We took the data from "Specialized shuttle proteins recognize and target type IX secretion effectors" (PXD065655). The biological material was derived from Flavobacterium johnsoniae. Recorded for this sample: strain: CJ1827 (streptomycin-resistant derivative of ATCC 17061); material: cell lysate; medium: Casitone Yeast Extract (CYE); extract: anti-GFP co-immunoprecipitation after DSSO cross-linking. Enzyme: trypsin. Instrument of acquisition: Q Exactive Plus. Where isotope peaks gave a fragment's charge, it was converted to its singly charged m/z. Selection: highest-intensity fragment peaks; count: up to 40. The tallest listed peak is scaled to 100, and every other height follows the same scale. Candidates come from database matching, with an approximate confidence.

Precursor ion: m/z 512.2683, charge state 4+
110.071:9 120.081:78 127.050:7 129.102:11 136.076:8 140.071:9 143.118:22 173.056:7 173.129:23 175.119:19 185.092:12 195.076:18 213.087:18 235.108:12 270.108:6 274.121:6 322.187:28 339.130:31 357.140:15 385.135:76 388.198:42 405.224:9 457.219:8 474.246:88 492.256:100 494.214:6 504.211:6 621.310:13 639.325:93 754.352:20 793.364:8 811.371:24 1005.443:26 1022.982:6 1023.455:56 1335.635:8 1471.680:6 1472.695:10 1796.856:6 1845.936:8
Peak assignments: none
Proposed sequence: no reliable match